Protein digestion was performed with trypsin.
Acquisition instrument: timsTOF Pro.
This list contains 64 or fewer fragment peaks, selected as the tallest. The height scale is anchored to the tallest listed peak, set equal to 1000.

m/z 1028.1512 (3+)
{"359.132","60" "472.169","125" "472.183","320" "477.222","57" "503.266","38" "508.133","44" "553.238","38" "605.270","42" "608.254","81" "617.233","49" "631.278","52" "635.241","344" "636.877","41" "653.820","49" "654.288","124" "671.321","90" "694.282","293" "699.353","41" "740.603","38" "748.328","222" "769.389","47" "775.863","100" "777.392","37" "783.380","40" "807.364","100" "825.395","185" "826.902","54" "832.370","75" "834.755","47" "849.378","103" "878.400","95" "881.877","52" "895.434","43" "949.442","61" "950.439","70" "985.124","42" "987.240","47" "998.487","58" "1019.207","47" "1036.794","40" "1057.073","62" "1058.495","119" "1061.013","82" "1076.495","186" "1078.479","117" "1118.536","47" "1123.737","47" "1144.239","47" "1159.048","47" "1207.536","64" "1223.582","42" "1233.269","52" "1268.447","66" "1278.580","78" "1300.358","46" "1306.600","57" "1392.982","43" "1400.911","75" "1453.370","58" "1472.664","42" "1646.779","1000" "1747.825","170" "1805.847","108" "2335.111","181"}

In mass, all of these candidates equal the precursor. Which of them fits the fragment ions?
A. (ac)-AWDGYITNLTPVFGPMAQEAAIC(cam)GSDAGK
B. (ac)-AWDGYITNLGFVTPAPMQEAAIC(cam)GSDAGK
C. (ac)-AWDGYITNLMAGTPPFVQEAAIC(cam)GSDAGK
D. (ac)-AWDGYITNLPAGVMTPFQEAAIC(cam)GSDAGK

C, that is, (ac)-AWDGYITNLMAGTPPFVQEAAIC(cam)GSDAGK.

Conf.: secure, 99%
Peak annotations: {"359.132": "internal WDG", "472.183": "b4", "477.222": "y5", "617.233": "b5-H2O", "635.241": "b5", "694.282": "y7", "748.328": "b6", "807.364": "y8", "849.378": "b7", "878.400": "y9", "949.442": "y10", "950.439": "y10 isotope", "1058.495": "b9-H2O", "1076.495": "b9", "1078.479": "y11", "1159.048": "y23-H2O 2+", "1207.536": "b10", "1278.580": "b11", "1646.779": "y16", "1747.825": "y17", "2335.111": "y23"}